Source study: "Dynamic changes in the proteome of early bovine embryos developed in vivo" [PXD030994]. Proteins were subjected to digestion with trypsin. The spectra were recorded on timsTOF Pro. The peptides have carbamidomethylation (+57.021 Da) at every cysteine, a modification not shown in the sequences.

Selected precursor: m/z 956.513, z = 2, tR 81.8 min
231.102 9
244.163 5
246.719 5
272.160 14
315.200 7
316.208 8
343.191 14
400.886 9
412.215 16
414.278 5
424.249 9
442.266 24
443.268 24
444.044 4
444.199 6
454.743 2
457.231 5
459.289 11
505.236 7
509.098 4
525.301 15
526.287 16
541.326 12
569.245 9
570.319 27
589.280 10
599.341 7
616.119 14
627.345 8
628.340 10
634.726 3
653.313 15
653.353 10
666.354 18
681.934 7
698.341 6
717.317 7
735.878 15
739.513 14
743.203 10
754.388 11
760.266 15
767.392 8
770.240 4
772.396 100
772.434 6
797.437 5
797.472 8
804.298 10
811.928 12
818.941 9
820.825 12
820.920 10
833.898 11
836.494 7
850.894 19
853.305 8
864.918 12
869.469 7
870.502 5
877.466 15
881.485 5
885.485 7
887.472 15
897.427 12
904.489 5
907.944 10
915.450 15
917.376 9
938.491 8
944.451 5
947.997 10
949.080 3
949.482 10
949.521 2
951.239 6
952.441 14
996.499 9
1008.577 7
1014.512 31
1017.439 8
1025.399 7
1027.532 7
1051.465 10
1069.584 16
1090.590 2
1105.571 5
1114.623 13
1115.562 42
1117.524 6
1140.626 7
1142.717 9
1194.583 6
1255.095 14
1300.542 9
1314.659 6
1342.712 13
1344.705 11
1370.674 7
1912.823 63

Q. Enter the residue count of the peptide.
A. It has 19 residues.

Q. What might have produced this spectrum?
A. SAIAVQGGLTELPWDGGLK (99%)

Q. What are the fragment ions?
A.
ion	m/z
a3	244.163
b3	272.160
a4	315.200
b4	343.191
b5-H2O	424.249
b5	442.266
b6	570.319
b7	627.345
b8-H2O	666.354
y14^2	735.878
y7-H2O	754.388
y7	772.396
b9	797.437
y16-H2O^2	811.928
y16^2	820.920
y17^2	877.466
b10-NH3	881.485
y8	885.485
y18-NH3^2	904.489
prec-NH3^2	947.997
y9-H2O	996.499
y9	1014.512
b11	1027.532
y10	1115.562
b12	1140.626
y13	1342.712

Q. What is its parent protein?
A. Glycerol-3-phosphate acyltransferase 3 (GPAT3, E1BGF8), residues 389 to 407.

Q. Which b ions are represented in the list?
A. b3, b4, b5, b6, b7, b9, b11 and b12.

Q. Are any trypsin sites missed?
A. No missed sites.